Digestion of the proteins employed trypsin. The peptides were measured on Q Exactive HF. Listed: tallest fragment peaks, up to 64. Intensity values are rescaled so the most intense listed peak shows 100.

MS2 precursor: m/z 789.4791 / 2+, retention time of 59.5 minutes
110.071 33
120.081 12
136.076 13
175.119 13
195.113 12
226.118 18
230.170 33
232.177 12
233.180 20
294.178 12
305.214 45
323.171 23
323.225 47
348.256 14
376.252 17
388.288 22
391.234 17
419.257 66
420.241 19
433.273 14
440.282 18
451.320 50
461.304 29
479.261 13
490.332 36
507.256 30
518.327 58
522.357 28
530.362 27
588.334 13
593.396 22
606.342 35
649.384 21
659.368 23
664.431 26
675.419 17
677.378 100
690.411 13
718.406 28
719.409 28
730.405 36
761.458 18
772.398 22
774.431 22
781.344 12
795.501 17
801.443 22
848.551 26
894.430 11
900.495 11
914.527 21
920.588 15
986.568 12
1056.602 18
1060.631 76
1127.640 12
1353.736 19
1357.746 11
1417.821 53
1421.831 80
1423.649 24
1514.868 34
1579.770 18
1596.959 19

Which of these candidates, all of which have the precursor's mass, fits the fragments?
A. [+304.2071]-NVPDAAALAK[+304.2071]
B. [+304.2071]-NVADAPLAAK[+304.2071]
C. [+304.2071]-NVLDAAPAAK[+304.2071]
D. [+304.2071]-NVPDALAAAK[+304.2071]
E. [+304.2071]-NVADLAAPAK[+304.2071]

[+304.2071]-NVPDALAAAK[+304.2071], candidate D. b and y ions matched in the spectrum: 10 for A, 8 for B, 8 for C, 13 for D and 7 for E.

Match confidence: 99%
Fragment annotation:
y1: 451.320
y2: 522.357
y3: 593.396
y4: 664.431
y6: 848.551
y8: 1060.631
b1: 419.257
b2: 518.327
b4: 730.405
b5: 801.443
b6: 914.527
b8: 1056.602
b9: 1127.640
a2: 490.332
whole tag: 305.214